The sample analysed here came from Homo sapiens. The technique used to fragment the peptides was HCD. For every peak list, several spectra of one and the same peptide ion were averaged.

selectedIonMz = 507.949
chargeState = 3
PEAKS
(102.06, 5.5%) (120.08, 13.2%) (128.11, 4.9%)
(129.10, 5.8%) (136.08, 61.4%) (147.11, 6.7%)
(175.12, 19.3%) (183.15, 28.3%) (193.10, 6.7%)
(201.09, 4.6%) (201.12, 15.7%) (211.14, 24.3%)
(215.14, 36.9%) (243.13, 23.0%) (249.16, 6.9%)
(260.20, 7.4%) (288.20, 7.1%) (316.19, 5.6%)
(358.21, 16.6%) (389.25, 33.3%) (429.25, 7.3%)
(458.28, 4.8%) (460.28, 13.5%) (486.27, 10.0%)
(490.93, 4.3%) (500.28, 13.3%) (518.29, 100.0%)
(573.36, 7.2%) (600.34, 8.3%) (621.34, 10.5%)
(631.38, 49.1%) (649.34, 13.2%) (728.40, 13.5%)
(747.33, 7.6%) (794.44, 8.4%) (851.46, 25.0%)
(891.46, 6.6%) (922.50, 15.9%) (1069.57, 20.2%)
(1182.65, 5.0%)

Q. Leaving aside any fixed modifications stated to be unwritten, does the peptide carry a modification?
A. No reportable modification.

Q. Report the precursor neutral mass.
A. By the relation M = (m/z − 1.00728) × 3, M is 1520.825 Da.

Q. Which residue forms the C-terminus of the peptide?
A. Arginine, written R.

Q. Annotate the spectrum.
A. y1 175.12 | y2 288.20 | y3 389.25 | y4 518.29 | y5 631.38 | y5²⁺ 316.19 | y6 794.44 | y7 851.46 | y8 922.50 | y9 1069.57 | y10 1182.65 | b2 243.13 | b5 600.34 | b7 728.40 | b8 891.46 | y4-H2O 500.28 | a2 215.14 | internal-PL-CO 183.15 | internal-PL 211.14 | internal-PLF 358.21 | internal-PLFA 429.25 | internal-PLFAG 486.27 | internal-PLFAGY 649.34 | imm E 102.06 | imm F 120.08 | imm Y 136.08

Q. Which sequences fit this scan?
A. LEPLFAGYIETLR
Est. probability: 99%

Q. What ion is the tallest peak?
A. The ion y4 gives the peak at m/z 518.29; it corresponds to the last 4 residues (ETLR), charge 1+.

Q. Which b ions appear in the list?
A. b2, b5, b7 and b8.